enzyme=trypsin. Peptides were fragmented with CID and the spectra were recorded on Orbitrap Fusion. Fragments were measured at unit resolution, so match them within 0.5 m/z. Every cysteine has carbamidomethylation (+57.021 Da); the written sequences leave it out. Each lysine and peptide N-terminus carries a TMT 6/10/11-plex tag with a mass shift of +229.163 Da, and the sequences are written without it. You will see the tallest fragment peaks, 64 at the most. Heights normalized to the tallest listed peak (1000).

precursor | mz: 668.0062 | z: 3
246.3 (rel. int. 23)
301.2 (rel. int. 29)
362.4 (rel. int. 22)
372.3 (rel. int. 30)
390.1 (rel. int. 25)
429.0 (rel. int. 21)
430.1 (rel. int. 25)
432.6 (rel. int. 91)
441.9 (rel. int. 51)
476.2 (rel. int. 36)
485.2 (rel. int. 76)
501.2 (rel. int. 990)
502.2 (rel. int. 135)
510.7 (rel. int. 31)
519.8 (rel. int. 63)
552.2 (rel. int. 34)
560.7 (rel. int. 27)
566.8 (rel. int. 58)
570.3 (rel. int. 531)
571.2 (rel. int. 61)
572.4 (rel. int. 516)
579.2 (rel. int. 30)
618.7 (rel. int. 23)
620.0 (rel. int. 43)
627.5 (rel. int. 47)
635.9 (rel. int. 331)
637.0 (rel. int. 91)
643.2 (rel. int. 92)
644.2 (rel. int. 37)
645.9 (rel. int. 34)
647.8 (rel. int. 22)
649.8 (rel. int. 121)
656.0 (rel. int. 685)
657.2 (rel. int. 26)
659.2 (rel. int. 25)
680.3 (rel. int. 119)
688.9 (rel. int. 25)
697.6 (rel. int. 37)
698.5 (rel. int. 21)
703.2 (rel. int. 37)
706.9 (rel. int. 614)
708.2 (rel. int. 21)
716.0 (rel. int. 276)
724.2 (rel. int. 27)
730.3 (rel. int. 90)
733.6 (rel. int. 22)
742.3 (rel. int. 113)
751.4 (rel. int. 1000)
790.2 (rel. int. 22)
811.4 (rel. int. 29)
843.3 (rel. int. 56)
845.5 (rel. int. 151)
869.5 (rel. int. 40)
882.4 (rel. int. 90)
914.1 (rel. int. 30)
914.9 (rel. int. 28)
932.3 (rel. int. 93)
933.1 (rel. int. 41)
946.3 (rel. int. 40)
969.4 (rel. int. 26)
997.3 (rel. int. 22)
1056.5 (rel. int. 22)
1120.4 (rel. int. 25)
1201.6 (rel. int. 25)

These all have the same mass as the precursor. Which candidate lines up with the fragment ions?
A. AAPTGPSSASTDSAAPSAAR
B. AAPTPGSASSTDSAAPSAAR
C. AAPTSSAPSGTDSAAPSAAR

Chosen: B (AAPTPGSASSTDSAAPSAAR). Matching the b and y ions to the spectrum gives 15 for A, 17 for B and 13 for C.

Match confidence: 99%
Identified fragments: [(301.2, "b1"), (372.3, "b2"), (501.2, "y5"), (502.2, "y5 M+1"), (560.7, "y12(2+)"), (570.3, "b4"), (571.2, "b4 M+1"), (572.4, "y6"), (579.2, "b11(2+)"), (643.2, "y7"), (644.2, "y7 M+1"), (680.3, "b13(2+)"), (706.9, "b14-H2O(2+)"), (716.0, "b14(2+)"), (730.3, "y8"), (742.3, "b15-H2O(2+)"), (751.4, "b15(2+)"), (811.4, "b7"), (845.5, "y9"), (882.4, "b8"), (946.3, "y10"), (969.4, "b9"), (1056.5, "b10"), (1120.4, "y12")]